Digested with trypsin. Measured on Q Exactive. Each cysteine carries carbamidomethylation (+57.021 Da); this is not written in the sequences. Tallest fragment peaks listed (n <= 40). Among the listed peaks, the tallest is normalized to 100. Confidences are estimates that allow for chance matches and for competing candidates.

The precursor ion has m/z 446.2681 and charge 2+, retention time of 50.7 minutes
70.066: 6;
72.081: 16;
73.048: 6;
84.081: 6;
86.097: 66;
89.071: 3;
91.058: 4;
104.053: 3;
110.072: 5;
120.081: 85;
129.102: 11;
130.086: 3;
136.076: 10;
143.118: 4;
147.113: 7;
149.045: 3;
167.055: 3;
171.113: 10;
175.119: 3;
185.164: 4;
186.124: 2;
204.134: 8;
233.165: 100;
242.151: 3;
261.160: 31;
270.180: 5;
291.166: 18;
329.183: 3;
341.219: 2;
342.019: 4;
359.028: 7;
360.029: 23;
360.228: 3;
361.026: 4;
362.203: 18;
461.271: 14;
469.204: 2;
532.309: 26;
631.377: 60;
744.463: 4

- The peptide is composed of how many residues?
  It has 9 residues.

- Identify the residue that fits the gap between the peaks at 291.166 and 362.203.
  The separation is 71.037, consistent with alanine (A) at residue mass 71.037.

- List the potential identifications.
  FIVAVASGK
Match probability: 99%
Alternative assignments: n/a

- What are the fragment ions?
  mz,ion
72.08,imm. V
84.08,imm. K-NH3
86.10,imm. L/I
120.08,imm. F
129.10,y1-H2O
130.09,y1-NH3
143.12,VA-CO internal
147.11,y1
171.11,VA internal
186.12,y2-H2O
204.13,y2
233.17,a2
242.15,AVA internal
261.16,b2
270.18,VAV internal
291.17,y3
329.18,AVAS internal
341.22,VAVA internal
360.23,b3
362.20,y4
461.27,y5
532.31,y6
631.38,y7
744.46,y8

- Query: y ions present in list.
  y1, y2, y3, y4, y5, y6, y7 and y8.

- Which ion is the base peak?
  At m/z 233.165 the ion is a2, which denotes the first 2 residues (FI), charge 1+, minus CO.

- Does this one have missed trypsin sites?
  No, none.